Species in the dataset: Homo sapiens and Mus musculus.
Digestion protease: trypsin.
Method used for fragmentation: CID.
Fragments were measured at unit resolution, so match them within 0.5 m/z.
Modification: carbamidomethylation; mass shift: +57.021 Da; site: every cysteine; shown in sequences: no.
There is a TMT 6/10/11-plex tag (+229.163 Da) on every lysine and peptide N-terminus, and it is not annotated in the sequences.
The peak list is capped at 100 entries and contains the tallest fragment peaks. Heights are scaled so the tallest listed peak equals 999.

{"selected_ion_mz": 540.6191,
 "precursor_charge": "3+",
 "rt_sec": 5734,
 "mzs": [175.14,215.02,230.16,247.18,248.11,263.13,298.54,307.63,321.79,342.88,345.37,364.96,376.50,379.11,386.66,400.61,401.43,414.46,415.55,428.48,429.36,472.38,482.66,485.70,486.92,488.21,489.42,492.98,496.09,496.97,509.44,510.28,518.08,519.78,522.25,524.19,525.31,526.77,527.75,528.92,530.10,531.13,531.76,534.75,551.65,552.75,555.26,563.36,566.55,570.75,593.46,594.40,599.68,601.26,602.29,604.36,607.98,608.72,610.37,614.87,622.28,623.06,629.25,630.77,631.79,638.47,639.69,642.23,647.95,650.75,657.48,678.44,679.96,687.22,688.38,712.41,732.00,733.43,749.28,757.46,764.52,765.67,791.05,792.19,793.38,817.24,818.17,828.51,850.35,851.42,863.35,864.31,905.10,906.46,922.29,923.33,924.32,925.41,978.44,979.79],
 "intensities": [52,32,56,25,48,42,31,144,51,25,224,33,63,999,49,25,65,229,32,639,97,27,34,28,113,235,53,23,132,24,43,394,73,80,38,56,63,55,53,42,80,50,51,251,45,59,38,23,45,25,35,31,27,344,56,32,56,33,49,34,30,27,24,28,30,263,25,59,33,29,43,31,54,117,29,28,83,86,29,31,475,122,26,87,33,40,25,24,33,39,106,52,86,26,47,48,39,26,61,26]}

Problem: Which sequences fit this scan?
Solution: DCHDVYISLIR (confident, 99%)

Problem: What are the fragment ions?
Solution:
m/z 175.14: y1
m/z 345.37: b1
m/z 379.11: b4^2+
m/z 428.48: b5^2+
m/z 488.21: y4
m/z 510.28: b6^2+
m/z 534.75: prec-18^3+
m/z 601.26: y5
m/z 602.29: y5 isotope
m/z 638.47: y10^2+
m/z 642.23: b3
m/z 764.52: y6
m/z 765.67: y6 isotope
m/z 863.35: y7
m/z 864.31: y7 isotope
m/z 978.44: y8

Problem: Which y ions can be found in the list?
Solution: y1, y4, y5, y6, y7, y8 and y10.

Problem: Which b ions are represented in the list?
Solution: b1, b3, b4, b5 and b6.

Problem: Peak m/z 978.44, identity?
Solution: The peak at m/z 978.44 is assigned to y8, which represents the last 8 residues (DVYISLIR), charge 1+.

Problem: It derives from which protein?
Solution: Phosphatidylinositol-3-phosphate phosphatase MTMR7 (MTMR7, Q9Y216, Homo sapiens), residues 89 to 99 (shared; other genes: 1).